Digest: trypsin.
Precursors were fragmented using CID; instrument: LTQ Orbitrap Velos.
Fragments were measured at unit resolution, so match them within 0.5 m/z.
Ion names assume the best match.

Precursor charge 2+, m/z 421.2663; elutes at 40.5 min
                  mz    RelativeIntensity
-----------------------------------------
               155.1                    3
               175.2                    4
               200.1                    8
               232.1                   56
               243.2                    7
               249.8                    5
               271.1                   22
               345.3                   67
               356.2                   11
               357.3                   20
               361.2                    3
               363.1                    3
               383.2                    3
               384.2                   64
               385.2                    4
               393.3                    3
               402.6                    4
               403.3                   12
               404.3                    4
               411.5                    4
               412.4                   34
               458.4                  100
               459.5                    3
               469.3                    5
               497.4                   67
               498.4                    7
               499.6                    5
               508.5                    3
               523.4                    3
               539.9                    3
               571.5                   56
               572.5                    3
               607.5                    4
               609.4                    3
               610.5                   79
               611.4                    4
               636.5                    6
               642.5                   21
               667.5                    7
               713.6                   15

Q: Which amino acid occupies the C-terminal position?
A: Arginine (R).

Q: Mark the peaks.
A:
175.2  y1 +R
232.1  y2 +G
345.3  y3 +L
458.4  y4 +L
571.5  y5 +L
642.5  y6 +A
713.6  y7 +A
357.3  y7^2+
200.1  b3 +GAA
271.1  b4 +A
384.2  b5 +L
497.4  b6 +L
610.5  b7 +L
667.5  b8 +G
243.2  a4
356.2  a5
412.4  prec-H2O^2+
385.2  b5 13C
459.5  y4 13C
498.4  b6 13C
572.5  y5 13C
611.4  b7 13C

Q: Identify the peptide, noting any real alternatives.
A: GAAALLLGR
Confidence: high
Alternative assignments: none close

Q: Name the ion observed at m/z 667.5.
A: m/z 667.5 = b8; the first 8 residues (GAAALLLG), charge 1+.

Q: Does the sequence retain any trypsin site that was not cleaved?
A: No.

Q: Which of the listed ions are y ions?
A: y1, y2, y3, y4, y5, y6 and y7.

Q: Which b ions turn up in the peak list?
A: b3, b4, b5, b6, b7 and b8.